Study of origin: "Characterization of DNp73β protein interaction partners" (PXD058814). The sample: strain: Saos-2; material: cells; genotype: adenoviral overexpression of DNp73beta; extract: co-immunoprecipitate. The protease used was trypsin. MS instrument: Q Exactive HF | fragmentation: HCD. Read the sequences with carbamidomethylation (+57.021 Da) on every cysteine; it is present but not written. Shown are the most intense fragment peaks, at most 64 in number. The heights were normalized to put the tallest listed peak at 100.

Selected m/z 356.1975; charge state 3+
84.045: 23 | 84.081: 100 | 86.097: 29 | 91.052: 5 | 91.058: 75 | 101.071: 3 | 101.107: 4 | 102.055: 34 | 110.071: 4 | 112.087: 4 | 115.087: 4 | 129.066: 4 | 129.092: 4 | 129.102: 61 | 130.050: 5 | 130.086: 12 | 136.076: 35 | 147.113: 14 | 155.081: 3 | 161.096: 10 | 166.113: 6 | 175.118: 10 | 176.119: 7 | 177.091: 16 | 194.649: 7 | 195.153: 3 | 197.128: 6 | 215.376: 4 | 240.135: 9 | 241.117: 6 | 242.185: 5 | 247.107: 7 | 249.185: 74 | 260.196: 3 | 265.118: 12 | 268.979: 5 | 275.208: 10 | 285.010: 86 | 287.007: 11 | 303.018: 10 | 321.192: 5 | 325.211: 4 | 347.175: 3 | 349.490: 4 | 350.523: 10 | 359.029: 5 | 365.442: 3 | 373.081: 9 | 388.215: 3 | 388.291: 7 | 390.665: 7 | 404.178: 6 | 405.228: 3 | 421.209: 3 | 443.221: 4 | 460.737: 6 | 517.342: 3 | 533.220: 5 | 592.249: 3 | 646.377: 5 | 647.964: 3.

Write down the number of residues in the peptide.
8 amino acid residues.

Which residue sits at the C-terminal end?
Lysine, K.

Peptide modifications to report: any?
Nope.

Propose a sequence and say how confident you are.
KEYEELKK (confident, 99%)

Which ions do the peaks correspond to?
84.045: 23 imm E-H2O | 84.081: 100 imm K-NH3 | 86.097: 29 imm L/I | 91.052: 5 ? | 91.058: 75 ? | 101.071: 3 ? | 101.107: 4 a1 | 102.055: 34 imm E | 110.071: 4 ? | 112.087: 4 ? | 115.087: 4 ? | 129.066: 4 ? | 129.092: 4 ? | 129.102: 61 y1-H2O | 130.050: 5 ? | 130.086: 12 y1-NH3 | 136.076: 35 imm Y | 147.113: 14 y1 | 155.081: 3 ? | 161.096: 10 ? | 166.113: 6 ? | 175.118: 10 ? | 176.119: 7 ? | 177.091: 16 ? | 194.649: 7 y3^2 | 195.153: 3 ? | 197.128: 6 ? | 215.376: 4 ? | 240.135: 9 b2-H2O | 241.117: 6 b2-NH3 | 242.185: 5 ? | 247.107: 7 ? | 249.185: 74 ? | 260.196: 3 ? | 265.118: 12 ? | 268.979: 5 ? | 275.208: 10 y2 | 285.010: 86 ? | 287.007: 11 ? | 303.018: 10 ? | 321.192: 5 ? | 325.211: 4 ? | 347.175: 3 ? | 349.490: 4 ? | 350.523: 10 p-NH3^3 | 359.029: 5 ? | 365.442: 3 ? | 373.081: 9 ? | 388.215: 3 ? | 388.291: 7 y3 | 390.665: 7 ? | 404.178: 6 b3-NH3 | 405.228: 3 y6^2 | 421.209: 3 b3 | 443.221: 4 ? | 460.737: 6 b7^2 | 517.342: 3 y4 | 533.220: 5 b4-NH3 | 592.249: 3 ? | 646.377: 5 y5 | 647.964: 3 ?.

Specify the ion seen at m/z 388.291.
m/z 388.291 corresponds to y3, i.e. the last 3 residues (LKK), charge 1+.